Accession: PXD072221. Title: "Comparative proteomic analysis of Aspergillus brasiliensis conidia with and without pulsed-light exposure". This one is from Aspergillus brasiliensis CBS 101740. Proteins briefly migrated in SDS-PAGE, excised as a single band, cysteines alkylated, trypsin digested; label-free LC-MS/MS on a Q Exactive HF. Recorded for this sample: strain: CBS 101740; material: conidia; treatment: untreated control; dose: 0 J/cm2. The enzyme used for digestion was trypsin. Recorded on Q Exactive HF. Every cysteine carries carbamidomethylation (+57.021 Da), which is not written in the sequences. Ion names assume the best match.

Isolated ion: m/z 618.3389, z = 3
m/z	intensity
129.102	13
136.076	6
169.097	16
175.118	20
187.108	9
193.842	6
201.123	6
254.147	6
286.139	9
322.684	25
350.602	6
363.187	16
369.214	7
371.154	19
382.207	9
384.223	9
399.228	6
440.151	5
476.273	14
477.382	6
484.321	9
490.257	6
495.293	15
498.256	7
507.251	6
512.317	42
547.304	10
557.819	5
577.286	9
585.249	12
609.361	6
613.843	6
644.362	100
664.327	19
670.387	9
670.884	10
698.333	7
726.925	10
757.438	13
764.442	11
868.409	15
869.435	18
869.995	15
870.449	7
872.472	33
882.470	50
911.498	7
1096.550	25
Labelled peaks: 363.187 (y3) | 476.273 (y4) | 547.304 (y5) | 644.362 (y6) | 322.684 (y6^2+) | 757.438 (y7) | 872.472 (y8) | 399.228 (b4) | 512.317 (b5) | 609.361 (b6) | 384.223 (b8^2+) | 882.470 (b9) | 1096.550 (b11) | 129.102 (y1-18) | 169.097 (b2-17) | 382.207 (b4-17) | 495.293 (b5-17) | 484.321 (a5) | 201.123 (int(LS)) | 369.214 (int(LPGT)) | 371.154 (int(PGTD)) | 498.256 (int(PALSE)) | 585.249 (int(PGTDVD))
Proposed sequence: KGVNLPGTDVDLPALSEK, probability 0.99
Modifications: none
Formula: C81H137N21O28
Calculated mass: 1851.9942 Da
Precursor error: +0.4 ppm
Explained intensity: 67%
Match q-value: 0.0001
Protein match: Pyruvate kinase (ASPBRDRAFT_29814, A0A1L9UMT3)
Protein positions: 191-208
Organism: Aspergillus brasiliensis
Observed mass: 1851.995 Da